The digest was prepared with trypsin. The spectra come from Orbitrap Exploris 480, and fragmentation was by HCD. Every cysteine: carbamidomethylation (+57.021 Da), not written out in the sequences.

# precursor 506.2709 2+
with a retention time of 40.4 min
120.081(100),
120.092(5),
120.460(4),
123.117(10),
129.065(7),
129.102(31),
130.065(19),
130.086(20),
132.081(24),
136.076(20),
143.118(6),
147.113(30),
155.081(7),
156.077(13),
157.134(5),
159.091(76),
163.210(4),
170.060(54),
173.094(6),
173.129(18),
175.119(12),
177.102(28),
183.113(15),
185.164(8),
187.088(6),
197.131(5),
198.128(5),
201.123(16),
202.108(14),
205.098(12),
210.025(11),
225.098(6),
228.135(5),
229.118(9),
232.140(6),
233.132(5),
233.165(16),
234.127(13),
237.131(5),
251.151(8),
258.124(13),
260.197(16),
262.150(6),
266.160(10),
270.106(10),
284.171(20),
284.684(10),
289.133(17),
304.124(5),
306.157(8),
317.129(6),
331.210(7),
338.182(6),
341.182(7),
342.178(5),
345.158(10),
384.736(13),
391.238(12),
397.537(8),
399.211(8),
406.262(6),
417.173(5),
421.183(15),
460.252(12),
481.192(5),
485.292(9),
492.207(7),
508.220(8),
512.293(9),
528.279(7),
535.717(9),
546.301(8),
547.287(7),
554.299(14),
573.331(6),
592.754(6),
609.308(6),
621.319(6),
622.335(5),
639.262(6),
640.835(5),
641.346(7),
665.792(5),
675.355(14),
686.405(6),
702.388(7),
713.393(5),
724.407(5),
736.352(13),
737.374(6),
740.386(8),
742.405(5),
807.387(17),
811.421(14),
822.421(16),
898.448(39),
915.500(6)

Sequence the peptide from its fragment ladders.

The precursor's neutral mass is 1010.527 Da, given m/z 506.2709 and charge 2+.

y-ion series, C-terminus onward, starting at 19.018 (water plus a proton):
y1 147.113: +128.095 = K
y2 260.197: +113.084 = L/I
y3 391.238: +131.041 = M
y4 554.299: +163.061 = Y
y5 740.386: +186.087 = W
y6 811.421: +71.035 = A
y7 898.448: +87.027 = S
Gap between the last y ion and the whole peptide (MH+): 113.09 = L/I

ISAWYMLK is the matched peptide, and its calculated mass is 1010.526 Da. The steps do not tell L from I, so the letters chosen there are not shown by the ladders.

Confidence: 0.99
Fragment ions: y1-H2O 129.102, y1-NH3 130.086, immonium Y 136.076, y1 147.113, immonium W 159.091, a2 173.129, b2-H2O 183.113, b2 201.123, y2 260.197, int(SAW) 345.158, y3 391.238, int(WYM) 481.192, int(SAWY) 508.220, y4 554.299, y5 740.386, y6 811.421, y7 898.448